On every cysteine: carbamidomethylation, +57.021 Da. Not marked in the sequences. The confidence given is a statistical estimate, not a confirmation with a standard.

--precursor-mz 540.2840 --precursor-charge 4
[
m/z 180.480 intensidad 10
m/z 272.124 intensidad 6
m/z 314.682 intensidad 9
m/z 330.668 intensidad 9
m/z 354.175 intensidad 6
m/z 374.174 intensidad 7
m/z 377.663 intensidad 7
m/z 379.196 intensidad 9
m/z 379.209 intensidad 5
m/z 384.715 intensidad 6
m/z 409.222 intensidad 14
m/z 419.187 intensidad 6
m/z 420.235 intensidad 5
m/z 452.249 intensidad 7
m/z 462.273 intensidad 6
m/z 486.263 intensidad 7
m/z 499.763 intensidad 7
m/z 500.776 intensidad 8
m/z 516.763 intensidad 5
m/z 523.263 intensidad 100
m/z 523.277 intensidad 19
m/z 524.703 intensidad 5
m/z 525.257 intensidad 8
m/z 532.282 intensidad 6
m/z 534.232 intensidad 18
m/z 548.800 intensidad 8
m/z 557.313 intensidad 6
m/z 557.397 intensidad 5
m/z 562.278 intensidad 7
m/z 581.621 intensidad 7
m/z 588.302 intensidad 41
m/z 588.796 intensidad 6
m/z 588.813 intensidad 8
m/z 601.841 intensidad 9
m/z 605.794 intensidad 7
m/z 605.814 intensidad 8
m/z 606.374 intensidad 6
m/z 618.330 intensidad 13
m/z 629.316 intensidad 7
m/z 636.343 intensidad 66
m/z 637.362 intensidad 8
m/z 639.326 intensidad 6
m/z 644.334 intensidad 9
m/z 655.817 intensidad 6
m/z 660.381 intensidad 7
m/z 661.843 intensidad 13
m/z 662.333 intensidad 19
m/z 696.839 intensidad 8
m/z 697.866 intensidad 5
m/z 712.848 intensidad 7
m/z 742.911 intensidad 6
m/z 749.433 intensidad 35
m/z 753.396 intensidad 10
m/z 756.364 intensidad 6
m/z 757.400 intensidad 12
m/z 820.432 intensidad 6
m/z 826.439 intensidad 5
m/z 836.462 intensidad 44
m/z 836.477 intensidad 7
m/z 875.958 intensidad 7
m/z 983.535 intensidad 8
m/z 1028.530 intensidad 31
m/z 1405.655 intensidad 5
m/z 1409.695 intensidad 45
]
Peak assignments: {"y3 +YAR": 409.222, "y4 +N": 523.263, "y5 +I": 636.343, "y6 +L": 749.433, "y7 +S": 836.462, "y8 +F": 983.535, "b5": 644.334, "b6 +L": 757.400, "b6 2+": 379.209, "b9 +GDV": 1028.530, "b10 2+ +F": 588.302, "b11 2+ +F": 661.843, "b12 +S": 1409.695, "b12-NH3 2+": 696.839, "internal GDV": 272.124}
Sequence: KKEEELGDVFFSLINYAR
Posterior probability: 99%
Also possible: none
Modified residues: none
Chemical formula: C99H152N24O30
Mass error: -1.7 ppm
Backbone bonds with an ion: 9 of 17
Precursor neutral mass: 2157.107 Da
Residues the ladder does not order: K1-E5, G7-V9, Y16-R18

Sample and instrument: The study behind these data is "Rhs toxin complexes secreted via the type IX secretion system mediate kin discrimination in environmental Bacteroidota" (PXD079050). The biological material was derived from Chryseobacterium nematophagum. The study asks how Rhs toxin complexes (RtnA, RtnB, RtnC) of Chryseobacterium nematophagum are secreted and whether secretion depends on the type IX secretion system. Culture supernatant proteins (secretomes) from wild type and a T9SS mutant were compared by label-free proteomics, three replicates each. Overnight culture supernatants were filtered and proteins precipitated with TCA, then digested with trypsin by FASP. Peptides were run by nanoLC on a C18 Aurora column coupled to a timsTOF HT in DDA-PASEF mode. Recorded for this sample: material: culture supernatant (secreted proteins); time: overnight culture; extract: TCA precipitation. The protein sample was treated with trypsin for digestion. Instrument for these spectra: timsTOF HT.